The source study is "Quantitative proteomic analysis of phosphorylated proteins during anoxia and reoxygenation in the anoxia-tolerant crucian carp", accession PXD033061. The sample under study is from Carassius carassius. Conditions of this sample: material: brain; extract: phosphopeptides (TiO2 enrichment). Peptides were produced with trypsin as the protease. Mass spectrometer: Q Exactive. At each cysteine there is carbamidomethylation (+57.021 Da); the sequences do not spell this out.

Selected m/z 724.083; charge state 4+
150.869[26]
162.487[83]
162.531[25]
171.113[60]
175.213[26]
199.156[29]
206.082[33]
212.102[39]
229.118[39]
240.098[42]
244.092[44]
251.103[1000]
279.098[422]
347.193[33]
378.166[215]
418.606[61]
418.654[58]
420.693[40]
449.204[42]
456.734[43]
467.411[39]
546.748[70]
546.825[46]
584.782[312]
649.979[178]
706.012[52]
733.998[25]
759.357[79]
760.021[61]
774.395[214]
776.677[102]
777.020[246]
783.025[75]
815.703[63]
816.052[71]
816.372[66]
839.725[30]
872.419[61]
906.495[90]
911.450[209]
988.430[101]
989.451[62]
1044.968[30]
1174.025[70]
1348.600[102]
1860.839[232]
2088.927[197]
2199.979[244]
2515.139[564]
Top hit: DYVAVEQLDGDNKYDAGEHGLQEAEK
Confidence: highly likely
Molecular formula: C123H185N33O48
Theoretical neutral mass: 2892.3050 Da
Intensity explained: 58%
Backbone bonds with an ion: 10 of 25
Measured neutral mass: 2892.303 Da
Explained peaks: 171.113: int(VA) | 229.118: int(VE) | 244.092: int(DAG) | 251.103: a2 | 279.098: b2 | 347.193: y3 | 378.166: b3 | 449.204: b4 | 584.782: y11++ | 774.395: y7 | 815.703: y22+++ | 872.419: y24+++ | 911.450: y8 | 988.430: y18++ | 1044.968: y19++ | 1860.839: y17 | 2088.927: y19 | 2199.979: y20-NH3